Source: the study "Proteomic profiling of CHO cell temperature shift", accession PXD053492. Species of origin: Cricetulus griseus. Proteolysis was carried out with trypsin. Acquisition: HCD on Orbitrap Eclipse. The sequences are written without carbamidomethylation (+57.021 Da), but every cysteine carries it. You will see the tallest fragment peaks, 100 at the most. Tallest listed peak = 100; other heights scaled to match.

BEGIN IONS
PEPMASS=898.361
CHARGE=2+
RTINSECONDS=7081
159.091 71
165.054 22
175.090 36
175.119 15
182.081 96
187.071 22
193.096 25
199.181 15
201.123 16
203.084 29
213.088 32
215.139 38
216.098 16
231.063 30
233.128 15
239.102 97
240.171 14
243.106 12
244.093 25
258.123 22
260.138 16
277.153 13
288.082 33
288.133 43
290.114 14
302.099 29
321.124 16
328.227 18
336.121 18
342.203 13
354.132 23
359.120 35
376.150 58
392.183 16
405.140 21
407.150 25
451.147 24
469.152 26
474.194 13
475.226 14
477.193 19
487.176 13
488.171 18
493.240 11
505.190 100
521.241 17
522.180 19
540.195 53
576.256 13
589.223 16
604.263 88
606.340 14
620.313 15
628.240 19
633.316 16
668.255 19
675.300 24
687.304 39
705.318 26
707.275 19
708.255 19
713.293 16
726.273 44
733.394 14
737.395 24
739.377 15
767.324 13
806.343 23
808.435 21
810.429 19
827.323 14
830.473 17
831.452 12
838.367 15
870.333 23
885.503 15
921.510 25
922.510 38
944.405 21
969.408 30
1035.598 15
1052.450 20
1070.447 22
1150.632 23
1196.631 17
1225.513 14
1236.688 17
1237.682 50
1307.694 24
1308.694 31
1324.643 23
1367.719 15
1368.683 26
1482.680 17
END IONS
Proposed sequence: AMYPDYEVTWADDGY [very strong, 99%]
Elemental formula: C82H106N16O28S | Explained intensity: 41% | Backbone bonds with an ion: 9 of 14 | Protein match: 14 kDa phosphohistidine phosphatase (Phpt1, G3IHB0) | Species: Cricetulus griseus | Precursor neutral mass: 1794.707 Da
Explained peaks: 159.091 = imm W; 175.090 = a2; 182.081 = y1; 203.084 = b2; 239.102 = y2; 288.082 = int(DDG); 302.099 = int(ADD); 336.121 = y3-H2O; 354.132 = y3; 376.150 = int(YPD); 392.183 = int(YEV); 451.147 = y4-H2O; 469.152 = y4; 505.190 = int(PDYE); 522.180 = y5-H2O; 540.195 = y5; 604.263 = int(PDYEV); 708.255 = y6-H2O; 726.273 = y6; 827.323 = y7; 870.333 = b7; 969.408 = b8; 1052.450 = b9-H2O; 1070.447 = b9
Probably mixed in: GDADQASNILASFGLSAR [z=2] - 175.119 = y1; 244.093 = b3; 359.120 = b4; 487.176 = b5; 737.395 = y7; 808.435 = y8; 921.510 = y9